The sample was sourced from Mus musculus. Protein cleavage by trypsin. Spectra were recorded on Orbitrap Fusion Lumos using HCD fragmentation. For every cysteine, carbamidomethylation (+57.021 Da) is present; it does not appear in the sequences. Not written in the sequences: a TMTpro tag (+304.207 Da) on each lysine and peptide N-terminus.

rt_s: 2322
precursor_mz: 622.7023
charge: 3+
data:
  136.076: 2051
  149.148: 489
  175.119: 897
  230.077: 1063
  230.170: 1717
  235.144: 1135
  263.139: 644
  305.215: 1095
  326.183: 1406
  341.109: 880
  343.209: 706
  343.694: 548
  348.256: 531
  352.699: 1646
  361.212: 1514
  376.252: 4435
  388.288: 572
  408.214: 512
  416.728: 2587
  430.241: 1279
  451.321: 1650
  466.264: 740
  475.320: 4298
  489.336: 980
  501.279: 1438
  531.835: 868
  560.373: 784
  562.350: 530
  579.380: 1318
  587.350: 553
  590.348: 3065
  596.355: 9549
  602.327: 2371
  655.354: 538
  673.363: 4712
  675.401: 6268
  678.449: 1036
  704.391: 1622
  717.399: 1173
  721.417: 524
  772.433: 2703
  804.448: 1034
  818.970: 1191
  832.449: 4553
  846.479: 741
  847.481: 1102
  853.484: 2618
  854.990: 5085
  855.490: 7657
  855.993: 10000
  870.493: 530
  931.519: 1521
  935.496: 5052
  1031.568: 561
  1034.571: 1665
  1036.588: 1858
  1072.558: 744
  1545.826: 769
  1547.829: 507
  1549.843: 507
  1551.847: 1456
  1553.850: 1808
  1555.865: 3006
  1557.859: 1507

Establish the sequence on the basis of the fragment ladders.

The precursor, m/z 622.7023 with charge state 3+, has neutral mass 1865.085 Da.

The y series is read from the C-terminus and starts from water plus a proton (19.018):
y1 451.321: +432.303 = K(+304.21)
y2 579.380: +128.059 = Q
y3 678.449: +99.069 = V
MH+ - last y ion: 1187.64 = a gap (residues unknown)

Beginning at a proton (1.007), read the b ions from the N-terminus:
b1 376.252: +375.245 = A with the terminal +304.21
b2 489.336: +113.084 = L/I
b3 560.373: +71.037 = A
b4 675.401: +115.028 = D
b5 804.448: +129.047 = E

Joining the ladders at b 804.448 and y 678.449: 384.20 = a gap (residues unknown)

Combined: ALADE(384.20 Da)VQK. These steps give only the mass of each gap. Any L could be I.

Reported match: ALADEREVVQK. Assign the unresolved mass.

384.20 Da is REV, whose residues add up to 384.212.
Total: 1865.087 Da calculated, 1865.085 Da from the precursor.

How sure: 99%
Labelled peaks:
m/z 305.215: whole tag
m/z 348.256: a1
m/z 376.252: b1
m/z 451.321: y1
m/z 489.336: b2
m/z 531.835: y6^2
m/z 560.373: b3
m/z 562.350: y2-NH3
m/z 579.380: y2
m/z 587.350: y7-H2O^2
m/z 596.355: y7^2
m/z 675.401: b4
m/z 678.449: y3
m/z 804.448: b5
m/z 1072.558: b7-NH3
Further peaks fit a co-eluting peptide: AVDNQVYVATASPAR (3+), giving y1 175.119, y3 343.209, y4 430.241, b2 475.320, y5 501.279, b3 590.348, y6 602.327, y7 673.363, b4 704.391, y8 772.433, b5 832.449, b6 931.519, y9 935.496, y10 1034.571